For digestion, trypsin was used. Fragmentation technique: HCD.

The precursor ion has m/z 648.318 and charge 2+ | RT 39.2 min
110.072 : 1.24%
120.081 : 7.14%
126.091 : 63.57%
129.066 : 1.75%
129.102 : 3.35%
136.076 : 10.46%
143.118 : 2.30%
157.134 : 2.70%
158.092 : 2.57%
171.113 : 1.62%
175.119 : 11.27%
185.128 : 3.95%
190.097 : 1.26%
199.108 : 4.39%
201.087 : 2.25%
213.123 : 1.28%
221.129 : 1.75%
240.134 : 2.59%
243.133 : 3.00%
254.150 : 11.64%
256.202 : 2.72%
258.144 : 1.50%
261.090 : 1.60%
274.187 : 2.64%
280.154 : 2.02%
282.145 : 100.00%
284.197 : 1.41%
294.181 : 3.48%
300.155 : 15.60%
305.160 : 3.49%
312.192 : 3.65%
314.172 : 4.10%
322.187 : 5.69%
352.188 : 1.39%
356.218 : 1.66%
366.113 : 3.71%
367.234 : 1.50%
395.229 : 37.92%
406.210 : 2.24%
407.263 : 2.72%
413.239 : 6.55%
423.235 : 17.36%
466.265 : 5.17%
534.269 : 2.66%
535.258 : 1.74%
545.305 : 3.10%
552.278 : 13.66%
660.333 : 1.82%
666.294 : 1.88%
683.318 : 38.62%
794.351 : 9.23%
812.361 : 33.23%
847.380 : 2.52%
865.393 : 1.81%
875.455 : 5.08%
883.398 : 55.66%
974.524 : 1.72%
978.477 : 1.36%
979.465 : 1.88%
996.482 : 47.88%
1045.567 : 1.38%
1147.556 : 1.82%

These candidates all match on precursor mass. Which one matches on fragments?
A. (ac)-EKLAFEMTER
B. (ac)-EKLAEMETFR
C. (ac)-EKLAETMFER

(B)
In terms of matched b and y ions, the counts are 6 for A, 10 for B and 7 for C.

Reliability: very strong, 98%
Peaks accounted for: 175.12 -> y1; 322.19 -> y2; 423.24 -> y3; 552.28 -> y4; 683.32 -> y5; 812.36 -> y6; 883.40 -> y7; 996.48 -> y8; 300.16 -> b2; 413.24 -> b3; 158.09 -> y1-NH3; 305.16 -> y2-NH3; 406.21 -> y3-NH3; 534.27 -> y4-H2O; 666.29 -> y5-NH3; 794.35 -> y6-H2O; 865.39 -> y7-H2O; 978.48 -> y8-H2O; 282.15 -> b2-H2O; 395.23 -> b3-H2O; 466.27 -> b4-H2O; 157.13 -> internal LA-CO; 185.13 -> internal LA; 201.09 -> internal AE; 261.09 -> internal EM; 314.17 -> internal LAE; 120.08 -> imm F